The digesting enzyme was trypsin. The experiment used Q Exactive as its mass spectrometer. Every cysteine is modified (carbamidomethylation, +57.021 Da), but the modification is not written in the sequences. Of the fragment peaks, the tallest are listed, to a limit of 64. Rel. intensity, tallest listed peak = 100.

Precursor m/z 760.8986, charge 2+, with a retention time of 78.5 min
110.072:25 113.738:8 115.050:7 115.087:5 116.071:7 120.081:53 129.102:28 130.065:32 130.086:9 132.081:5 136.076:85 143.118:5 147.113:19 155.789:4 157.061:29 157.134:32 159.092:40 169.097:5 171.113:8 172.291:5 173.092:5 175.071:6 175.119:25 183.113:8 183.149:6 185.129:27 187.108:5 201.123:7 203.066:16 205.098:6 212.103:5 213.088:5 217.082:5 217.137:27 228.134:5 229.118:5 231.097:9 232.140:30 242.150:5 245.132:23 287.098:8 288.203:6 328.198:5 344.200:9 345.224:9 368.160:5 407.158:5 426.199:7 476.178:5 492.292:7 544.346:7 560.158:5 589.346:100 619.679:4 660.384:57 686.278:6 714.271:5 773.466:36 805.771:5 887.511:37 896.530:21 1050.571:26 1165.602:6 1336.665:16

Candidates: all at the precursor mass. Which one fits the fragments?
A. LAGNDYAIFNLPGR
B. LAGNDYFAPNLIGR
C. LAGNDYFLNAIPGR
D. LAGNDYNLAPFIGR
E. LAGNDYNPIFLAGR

LAGNDYNLAPFIGR, choice D.

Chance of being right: 0.99
Identified fragments:
- y1, 175.12
- y2, 232.14
- y3, 345.22
- y4, 492.29
- y5, 589.35
- y6, 660.38
- y7, 773.47
- y8, 887.51
- y9, 1050.57
- y10, 1165.60
- y12, 1336.67
- b2, 185.13
- b3, 242.15
- y3-NH3, 328.20
- a2, 157.13
- internal IG-CO, 143.12
- internal AP, 169.10
- internal IG, 171.11
- internal NL, 228.13
- internal GND, 287.10
- immonium F, 120.08
- immonium Y, 136.08